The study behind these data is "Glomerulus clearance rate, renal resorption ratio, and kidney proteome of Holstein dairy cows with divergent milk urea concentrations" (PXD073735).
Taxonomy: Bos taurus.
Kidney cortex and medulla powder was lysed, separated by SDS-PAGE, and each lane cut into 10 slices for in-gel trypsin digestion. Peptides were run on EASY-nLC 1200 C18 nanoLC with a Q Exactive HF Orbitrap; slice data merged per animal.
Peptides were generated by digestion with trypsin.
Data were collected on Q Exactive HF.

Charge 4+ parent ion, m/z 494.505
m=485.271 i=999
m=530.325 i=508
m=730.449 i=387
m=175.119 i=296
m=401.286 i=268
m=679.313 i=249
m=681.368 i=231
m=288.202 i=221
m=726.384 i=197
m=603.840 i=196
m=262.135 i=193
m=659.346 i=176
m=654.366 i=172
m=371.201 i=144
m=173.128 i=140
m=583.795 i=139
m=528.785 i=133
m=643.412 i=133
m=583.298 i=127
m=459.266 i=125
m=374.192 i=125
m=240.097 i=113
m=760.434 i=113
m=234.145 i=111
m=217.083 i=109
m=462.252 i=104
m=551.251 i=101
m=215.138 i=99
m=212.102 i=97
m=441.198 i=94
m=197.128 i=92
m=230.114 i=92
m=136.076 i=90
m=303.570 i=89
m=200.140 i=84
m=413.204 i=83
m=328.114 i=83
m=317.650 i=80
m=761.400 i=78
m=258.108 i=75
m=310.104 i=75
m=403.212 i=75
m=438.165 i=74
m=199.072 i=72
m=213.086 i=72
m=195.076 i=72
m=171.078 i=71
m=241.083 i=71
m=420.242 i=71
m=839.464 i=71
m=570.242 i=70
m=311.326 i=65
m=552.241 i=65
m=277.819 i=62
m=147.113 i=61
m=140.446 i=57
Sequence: DQHGLQLQSEINQLHSK
P(correct): 99%
Alternatives: nothing close
Modified residues: none; Calculated mass: 1973.9919 Da; Bond coverage: 8 of 16; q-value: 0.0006; Organism: Bos taurus; Measured neutral mass: 1973.991 Da; Order taken from the database: D1-G4, L7-E10, N12-L14
Peaks accounted for:
b6: 679.31
y6: 726.38
y3: 371.20
y10-NH3++: 583.80
y10-H2O++: 583.30
y2: 234.15
b5: 551.25
b4: 438.17
y7++: 420.24
y7: 839.46
y1: 147.11